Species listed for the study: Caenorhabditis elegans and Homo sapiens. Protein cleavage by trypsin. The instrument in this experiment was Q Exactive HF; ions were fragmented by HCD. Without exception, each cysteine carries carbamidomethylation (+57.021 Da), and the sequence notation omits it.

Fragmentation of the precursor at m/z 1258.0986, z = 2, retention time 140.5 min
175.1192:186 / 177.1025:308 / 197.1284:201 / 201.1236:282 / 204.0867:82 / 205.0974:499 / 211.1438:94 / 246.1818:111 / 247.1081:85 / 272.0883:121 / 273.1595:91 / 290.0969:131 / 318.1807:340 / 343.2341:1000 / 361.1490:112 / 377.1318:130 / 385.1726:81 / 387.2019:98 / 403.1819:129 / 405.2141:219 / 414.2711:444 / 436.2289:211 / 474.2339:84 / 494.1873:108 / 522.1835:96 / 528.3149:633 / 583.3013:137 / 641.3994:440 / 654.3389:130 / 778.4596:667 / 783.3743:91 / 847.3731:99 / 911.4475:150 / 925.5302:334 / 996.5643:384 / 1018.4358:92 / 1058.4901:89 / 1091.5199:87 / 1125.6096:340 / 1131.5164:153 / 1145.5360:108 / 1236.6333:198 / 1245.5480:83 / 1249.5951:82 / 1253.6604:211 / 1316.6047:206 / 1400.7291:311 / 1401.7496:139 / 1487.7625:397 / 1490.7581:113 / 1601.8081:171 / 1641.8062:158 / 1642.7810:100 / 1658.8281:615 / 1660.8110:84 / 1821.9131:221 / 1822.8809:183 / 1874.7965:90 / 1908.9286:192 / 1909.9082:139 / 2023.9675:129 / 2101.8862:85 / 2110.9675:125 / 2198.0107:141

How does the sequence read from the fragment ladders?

Precursor m/z 1258.0986 at 2+ works out to 2514.183 Da neutral mass.

We read the y series from the C-terminus, starting from water plus a proton (19.018):
y2 246.1818: +227.1640 = maybe K + V; order not shown
y3 343.2341: +97.0523 = P
y4 414.2711: +71.0370 = A
y5 528.3149: +114.0438 = N
y6 641.3994: +113.0845 = L/I
y7 778.4596: +137.0602 = H
y8 925.5302: +147.0706 = F
y9 996.5643: +71.0341 = A
y10 1125.6096: +129.0453 = E
y11 1253.6604: +128.0508 = Q
y12 1400.7291: +147.0687 = F
y13 1487.7625: +87.0334 = S
y14 1601.8081: +114.0456 = N
y15 1658.8281: +57.0200 = G
y17 1908.9286: +250.1005 = maybe S + Y; order not shown
y18 2023.9675: +115.0389 = D
Last y -> MH+ (whole peptide): 491.22 = a gap that this step does not resolve

b series, N-terminal residue first, counted from a proton (1.007):
b2 205.0974: +204.0901 = maybe F + G; order not shown
b3 318.1807: +113.0833 = L/I
b4 405.2141: +87.0334 = S
b(n) 1874.7965: +1469.5824 = a gap that this step does not resolve

Given the precursor mass, the b ion at 405.2141 and the y ion at 2023.9675 break bonds that are 87.02 apart: S

That gives [204.0901 Da]LSSD[250.1005 Da]GNSFQEAFHLNAP[227.1640 Da]; these steps do not settle the rest. L stands for leucine or isoleucine, which have the same mass.

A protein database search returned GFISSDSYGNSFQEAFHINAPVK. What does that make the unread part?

GF weighs 204.090, for the gap of 204.0901.
SY weighs 250.095, for the gap of 250.1005.
VK weighs 227.163, for the gap of 227.1640.
Total: 2514.182 Da calculated, 2514.183 Da from the precursor.

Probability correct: 99%
Fragment annotation:
177.10: a2
197.13: internal PV
201.12: internal IS
205.10: b2
246.18: y2
272.09: internal SSD-H2O
290.10: internal SSD
318.18: b3
343.23: y3
377.13: internal SSDS
387.20: b4-H2O
403.18: internal ISSD
405.21: b4
414.27: y4
436.23: internal HINA
474.23: b5-H2O
528.31: y5
641.40: y6
778.46: y7
911.45: y16^2
925.53: y8
996.56: y9
1125.61: y10
1236.63: y11-NH3
1249.60: precursor-NH3^2
1253.66: y11
1400.73: y12
1487.76: y13
1601.81: y14
1641.81: y15-NH3
1658.83: y15
1821.91: y16
1874.80: b17
1908.93: y17
2023.97: y18
2110.97: y19
2198.01: y20